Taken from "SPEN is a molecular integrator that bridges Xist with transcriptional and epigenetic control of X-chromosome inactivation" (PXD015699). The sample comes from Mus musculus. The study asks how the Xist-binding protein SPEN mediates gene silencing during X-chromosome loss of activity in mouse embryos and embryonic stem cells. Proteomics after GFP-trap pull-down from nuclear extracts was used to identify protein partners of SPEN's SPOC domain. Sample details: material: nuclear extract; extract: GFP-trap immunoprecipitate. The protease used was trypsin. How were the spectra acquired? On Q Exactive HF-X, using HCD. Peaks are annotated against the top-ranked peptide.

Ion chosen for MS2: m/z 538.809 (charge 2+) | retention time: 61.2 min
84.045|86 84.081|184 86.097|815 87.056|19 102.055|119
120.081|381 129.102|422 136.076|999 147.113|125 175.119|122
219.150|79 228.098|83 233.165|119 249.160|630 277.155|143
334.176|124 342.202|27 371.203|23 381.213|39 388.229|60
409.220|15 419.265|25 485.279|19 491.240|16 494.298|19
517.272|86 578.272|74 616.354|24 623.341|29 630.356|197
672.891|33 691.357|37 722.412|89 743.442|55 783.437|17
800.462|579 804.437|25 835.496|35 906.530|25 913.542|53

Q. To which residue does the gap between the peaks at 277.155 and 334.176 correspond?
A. A gap of 57.021 fits glycine (G), residue mass 57.021.

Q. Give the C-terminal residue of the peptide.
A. R, arginine.

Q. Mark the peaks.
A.
ion	m/z
immonium E-H2O	84.045
immonium L/I	86.097
immonium N	87.056
immonium E	102.055
immonium Y	136.076
y1	175.119
a2	249.160
b2	277.155
b3	334.176
y3-NH3	371.203
y3	388.229
y4	517.272
y5	630.356
y6	743.442
y7-NH3	783.437
y7	800.462
y8	913.542

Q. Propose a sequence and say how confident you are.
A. YLGLLENVR
Assignment confidence: very high

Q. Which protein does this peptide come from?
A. Unconventional myosin-Ia (Myo1a, O88329), residues 611 to 619; it is shared, with other genes numbering 3.

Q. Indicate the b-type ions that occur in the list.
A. b2 and b3.